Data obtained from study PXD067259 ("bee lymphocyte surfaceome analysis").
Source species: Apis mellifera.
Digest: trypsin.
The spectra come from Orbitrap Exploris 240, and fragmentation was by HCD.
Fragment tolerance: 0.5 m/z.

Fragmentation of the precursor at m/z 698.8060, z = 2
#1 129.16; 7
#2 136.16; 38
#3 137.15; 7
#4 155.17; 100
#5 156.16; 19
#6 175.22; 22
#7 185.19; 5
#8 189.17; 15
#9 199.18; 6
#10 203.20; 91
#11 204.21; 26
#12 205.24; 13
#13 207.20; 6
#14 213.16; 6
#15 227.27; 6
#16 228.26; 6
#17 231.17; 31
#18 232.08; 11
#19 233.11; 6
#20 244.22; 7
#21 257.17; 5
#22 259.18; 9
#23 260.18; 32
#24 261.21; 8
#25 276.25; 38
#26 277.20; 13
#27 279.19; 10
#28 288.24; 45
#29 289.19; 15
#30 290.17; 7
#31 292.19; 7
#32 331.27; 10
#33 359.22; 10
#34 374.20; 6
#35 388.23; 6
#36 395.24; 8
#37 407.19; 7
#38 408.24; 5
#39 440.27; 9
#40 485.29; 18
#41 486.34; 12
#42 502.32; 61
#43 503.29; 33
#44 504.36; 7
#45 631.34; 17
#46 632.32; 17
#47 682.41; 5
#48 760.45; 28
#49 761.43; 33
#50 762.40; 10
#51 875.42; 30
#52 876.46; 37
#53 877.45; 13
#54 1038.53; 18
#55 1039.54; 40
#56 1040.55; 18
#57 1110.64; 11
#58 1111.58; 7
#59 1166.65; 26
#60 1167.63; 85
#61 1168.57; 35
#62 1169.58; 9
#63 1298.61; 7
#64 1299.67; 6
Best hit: VMGAYDEEPETR
Match confidence: 0.99
Not ruled out: nothing close
Molecular formula: C58H89N15O23S
Species: Apis mellifera
Precursor neutral mass: 1395.597 Da
Residues the ladder does not order: V1-M2, P9-E10
Annotation: immonium Y 136.16 | y1 175.22 | a2 203.20 | b2-H2O 213.16 | b2 231.17 | y2-NH3 259.18 | a3 260.18 | y2 276.25 | b3 288.24 | a4 331.27 | b4 359.22 | y3-NH3 388.23 | y4-NH3 485.29 | y4 502.32 | y5 631.34 | y6 760.45 | y7 875.42 | y8 1038.53 | y10 1166.65